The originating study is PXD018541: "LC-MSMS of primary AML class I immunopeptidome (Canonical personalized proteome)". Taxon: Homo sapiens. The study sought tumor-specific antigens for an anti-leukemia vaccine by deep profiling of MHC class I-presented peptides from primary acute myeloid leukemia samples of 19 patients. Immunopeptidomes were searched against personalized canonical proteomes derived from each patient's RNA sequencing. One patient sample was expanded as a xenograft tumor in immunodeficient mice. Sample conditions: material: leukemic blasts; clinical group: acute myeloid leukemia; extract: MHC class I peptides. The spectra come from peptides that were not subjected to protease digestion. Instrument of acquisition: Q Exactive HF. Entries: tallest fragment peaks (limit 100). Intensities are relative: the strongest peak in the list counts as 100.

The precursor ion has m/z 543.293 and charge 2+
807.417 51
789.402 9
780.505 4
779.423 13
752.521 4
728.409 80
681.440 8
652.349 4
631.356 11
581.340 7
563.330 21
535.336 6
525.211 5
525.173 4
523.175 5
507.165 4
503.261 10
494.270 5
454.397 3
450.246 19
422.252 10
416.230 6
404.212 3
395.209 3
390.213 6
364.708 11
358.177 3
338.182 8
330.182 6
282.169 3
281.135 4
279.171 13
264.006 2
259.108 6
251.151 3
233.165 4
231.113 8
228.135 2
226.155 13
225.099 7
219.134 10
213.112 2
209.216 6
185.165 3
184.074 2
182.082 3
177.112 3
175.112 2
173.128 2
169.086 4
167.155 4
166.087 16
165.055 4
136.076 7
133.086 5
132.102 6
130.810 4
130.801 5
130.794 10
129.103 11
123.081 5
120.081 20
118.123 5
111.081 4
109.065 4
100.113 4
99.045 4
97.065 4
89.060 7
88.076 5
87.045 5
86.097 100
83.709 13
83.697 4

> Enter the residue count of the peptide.
It has 9 residues.

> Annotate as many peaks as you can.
{"immonium L/I": 86.097, "y6": 728.409, "b7": 807.417, "internal-PKSHL": 563.330, "immonium F": 120.081, "internal-PKSH": 450.246, "y1": 166.087, "y2": 279.171, "a7": 779.423, "internal-PK": 226.155, "y6 2+": 364.708, "y5": 631.356, "y4": 503.261, "b7-H2O": 789.402, "a2": 231.113, "internal-SHL": 338.182, "internal-SH": 225.099, "b2": 259.108, "a3": 330.182, "y3": 416.230, "b6-H2O": 652.349, "internal-HL": 251.151, "b7 2+": 404.212, "b3": 358.177, "b7-H2O 2+": 395.209}

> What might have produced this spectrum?
- [-17.0265]-QFVPKSHLF, very high, 99%